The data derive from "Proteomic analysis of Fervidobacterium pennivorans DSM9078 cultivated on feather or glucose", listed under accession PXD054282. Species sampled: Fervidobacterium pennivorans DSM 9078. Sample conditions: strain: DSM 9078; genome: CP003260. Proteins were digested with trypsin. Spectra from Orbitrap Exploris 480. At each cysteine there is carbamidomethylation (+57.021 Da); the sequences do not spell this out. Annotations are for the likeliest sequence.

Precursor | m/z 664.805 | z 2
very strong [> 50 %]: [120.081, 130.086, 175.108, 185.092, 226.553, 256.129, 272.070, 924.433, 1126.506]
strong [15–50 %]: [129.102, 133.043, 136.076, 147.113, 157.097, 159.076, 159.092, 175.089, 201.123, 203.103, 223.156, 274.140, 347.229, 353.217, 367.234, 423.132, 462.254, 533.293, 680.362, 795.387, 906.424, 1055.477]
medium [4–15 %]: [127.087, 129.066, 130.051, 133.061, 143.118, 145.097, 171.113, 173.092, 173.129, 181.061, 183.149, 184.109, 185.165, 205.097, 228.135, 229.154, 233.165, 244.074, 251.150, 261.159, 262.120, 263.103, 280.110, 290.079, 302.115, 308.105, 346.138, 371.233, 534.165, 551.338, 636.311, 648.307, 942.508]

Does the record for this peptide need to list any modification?
Negative.

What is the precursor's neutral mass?
1327.595 Da. Working: subtract the proton mass 1.00728 from the m/z, then multiply by 2.

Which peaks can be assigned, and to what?
F immonium = 120.081, y1-H2O = 129.102, y1-NH3 = 130.086, internal TA-CO = 145.097, y1 = 147.113, internal TA = 173.092, internal SL-CO = 173.129, a2 = 175.108, b2-H2O = 185.092, internal SL = 201.123, b2 = 203.103, b3-H2O = 256.129, internal DF = 263.103, b3 = 274.140, y3 = 347.229, y4 = 462.254, y5 = 533.293, y6 = 680.362, y7 = 795.387, y8-H2O = 906.424, y8 = 924.433, y9 = 1055.477, y10 = 1126.506

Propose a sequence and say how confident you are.
TTAMEDFADSLK [secure, 99%]